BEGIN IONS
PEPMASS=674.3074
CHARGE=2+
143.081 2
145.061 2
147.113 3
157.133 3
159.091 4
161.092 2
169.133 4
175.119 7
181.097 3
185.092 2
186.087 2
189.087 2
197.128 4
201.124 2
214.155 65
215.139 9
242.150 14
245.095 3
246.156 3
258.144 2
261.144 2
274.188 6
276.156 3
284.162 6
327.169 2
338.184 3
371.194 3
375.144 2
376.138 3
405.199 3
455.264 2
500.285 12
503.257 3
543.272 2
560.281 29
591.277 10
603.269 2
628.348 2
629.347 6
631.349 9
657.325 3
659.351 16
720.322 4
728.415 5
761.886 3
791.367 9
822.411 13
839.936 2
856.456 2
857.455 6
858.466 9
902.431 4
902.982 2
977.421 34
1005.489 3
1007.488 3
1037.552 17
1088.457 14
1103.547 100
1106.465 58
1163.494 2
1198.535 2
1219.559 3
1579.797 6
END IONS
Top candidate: [Carbamidomethyl]-ALEGEAEWEEK
Confidence: 80%
Other candidates: none of these, probability 20%
Measured neutral mass: 1346.600 Da
Explained peaks: 147.11 is y1, 159.09 is imm W, 214.16 is a2, 242.15 is b2, 258.14 is y2-H2O, 276.16 is y2, 371.19 is b3, 405.20 is y3, 591.28 is y4, 720.32 is y5, 791.37 is y6, 977.42 is y8, 1088.46 is y9-H2O, 1106.47 is y9, 1219.56 is y10

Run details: The sample derives from Enterobacter cloacae. Digestion enzyme: trypsin. Spectrometer: Q Exactive Plus. Peaks come from MaxQuant's processed lists, in which most multiply charged fragments are given as 1+.